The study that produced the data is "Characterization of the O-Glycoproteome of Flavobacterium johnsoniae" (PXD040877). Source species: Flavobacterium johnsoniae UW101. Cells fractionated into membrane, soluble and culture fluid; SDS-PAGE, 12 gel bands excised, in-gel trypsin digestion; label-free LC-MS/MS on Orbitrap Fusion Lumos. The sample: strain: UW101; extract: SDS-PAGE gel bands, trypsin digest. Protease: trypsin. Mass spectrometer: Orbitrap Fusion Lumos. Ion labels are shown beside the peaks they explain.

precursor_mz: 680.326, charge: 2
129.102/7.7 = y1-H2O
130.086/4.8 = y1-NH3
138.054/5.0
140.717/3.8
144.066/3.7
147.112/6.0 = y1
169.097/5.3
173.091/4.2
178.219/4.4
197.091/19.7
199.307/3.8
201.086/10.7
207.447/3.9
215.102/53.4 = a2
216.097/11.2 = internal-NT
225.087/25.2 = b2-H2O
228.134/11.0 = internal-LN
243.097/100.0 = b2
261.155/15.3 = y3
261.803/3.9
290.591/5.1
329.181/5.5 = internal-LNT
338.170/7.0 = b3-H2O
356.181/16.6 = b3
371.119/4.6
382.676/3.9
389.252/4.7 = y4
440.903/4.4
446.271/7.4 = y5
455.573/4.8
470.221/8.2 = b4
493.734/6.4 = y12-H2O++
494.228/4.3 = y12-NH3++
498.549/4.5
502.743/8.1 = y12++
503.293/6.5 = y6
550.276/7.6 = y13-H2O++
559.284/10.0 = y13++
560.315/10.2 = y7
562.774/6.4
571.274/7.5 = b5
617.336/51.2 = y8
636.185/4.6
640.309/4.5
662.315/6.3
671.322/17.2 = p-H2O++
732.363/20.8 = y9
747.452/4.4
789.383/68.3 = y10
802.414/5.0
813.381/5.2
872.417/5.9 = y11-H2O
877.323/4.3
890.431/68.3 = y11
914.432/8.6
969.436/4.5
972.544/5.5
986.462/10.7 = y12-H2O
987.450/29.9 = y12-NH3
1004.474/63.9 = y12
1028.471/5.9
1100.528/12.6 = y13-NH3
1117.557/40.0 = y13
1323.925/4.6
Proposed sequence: [+42.0106]-AELNTGDGGGGKGGK
Probability: 0.99
Theoretical neutral mass: 1358.6426 Da; Bonds covered: 12 of 14; Protein's organism: Flavobacterium johnsoniae; Observed mass: 1358.637 Da; Order taken from the database: A1-E2